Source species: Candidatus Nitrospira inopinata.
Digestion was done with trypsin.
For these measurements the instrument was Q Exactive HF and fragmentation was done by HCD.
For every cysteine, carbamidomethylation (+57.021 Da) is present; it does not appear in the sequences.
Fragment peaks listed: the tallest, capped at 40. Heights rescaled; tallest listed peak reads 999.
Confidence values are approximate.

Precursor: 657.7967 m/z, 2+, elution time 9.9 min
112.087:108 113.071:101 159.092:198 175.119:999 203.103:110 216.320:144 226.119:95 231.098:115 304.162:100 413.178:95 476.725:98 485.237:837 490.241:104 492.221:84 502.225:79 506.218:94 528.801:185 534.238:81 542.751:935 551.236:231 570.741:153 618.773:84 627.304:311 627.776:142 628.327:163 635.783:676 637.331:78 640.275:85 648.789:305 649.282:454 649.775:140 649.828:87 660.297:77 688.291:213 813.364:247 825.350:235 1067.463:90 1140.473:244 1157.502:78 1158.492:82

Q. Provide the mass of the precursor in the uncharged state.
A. Take the m/z, subtract 1.00728, multiply what remains by 2, and you get 1313.579 Da.

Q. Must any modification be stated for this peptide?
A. Nope.

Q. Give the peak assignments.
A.
  112.087 R-NH3 immonium
  159.092 W immonium
  175.119 y(1)
  203.103 a(2)
  231.098 b(2)
  304.162 y(2)
  413.178 b(7)++
  476.725 y(7)-NH3++
  485.237 y(7)++
  490.241 y(3)
  502.225 b(4)
  506.218 b(8)++
  534.238 y(8)-NH3++
  542.751 y(8)++
  570.741 b(9)++
  627.304 y(4)
  648.789 parent-H2O++
  649.282 parent-NH3++
  660.297 a(6)
  688.291 b(6)
  813.364 y(6)
  825.350 b(7)
  1067.463 y(8)-NH3
  1140.473 b(9)

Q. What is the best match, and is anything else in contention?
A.
#1 TEDRGEHWER (99%)

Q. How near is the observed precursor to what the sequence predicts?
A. The calculated m/z is 657.7947, so the error is +3.0 ppm.

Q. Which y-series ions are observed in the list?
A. y1, y2, y3, y4, y6, y7 and y8.

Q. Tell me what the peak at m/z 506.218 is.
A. The peak at m/z 506.218 is assigned to b(8)++, which represents the first 8 residues (TEDRGEHW), charge 2+.